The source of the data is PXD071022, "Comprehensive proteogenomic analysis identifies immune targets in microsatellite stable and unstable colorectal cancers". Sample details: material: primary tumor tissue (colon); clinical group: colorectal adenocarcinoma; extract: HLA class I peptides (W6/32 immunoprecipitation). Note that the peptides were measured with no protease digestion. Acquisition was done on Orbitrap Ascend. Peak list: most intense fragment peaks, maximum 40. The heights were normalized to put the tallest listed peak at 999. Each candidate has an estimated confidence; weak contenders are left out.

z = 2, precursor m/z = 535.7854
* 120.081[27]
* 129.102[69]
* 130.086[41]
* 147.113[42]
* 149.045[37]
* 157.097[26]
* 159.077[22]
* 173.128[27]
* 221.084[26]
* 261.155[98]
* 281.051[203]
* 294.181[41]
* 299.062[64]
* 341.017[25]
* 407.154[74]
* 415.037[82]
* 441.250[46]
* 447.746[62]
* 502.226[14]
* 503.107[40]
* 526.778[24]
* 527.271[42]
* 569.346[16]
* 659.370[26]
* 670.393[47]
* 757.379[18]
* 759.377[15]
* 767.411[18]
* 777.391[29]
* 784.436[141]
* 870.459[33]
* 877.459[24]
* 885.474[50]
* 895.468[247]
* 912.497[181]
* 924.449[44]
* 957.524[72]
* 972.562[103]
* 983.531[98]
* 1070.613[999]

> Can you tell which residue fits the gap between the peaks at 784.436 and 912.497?
The separation is 128.061, consistent with glutamine (Q) at residue mass 128.059.

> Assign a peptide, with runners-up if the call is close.
* SAQNTKFFK: 0.99

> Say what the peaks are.
147.113 y1, 294.181 y2, 441.250 y3, 569.346 y4, 670.393 y5, 784.436 y6, 912.497 y7, 983.531 y8, 159.077 b2, 502.226 b5, 777.391 b7, 129.102 y1-H2O, 130.086 y1-NH3, 767.411 y6-NH3, 895.468 y7-NH3, 447.746 y7-H2O++, 759.377 b7-H2O, 526.778 prec-H2O++, 527.271 prec-NH3++, 120.081 Imm-F

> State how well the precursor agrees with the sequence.
Calc. m/z 535.7851, error +0.6 ppm.

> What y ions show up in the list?
y1, y2, y3, y4, y5, y6, y7 and y8.

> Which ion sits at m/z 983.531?
The peak at m/z 983.531 is assigned to y8, which represents the last 8 residues (AQNTKFFK), charge 1+.

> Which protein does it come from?
Microfibrillar-associated protein 1 (MFAP1, P55081), residues 410 to 418.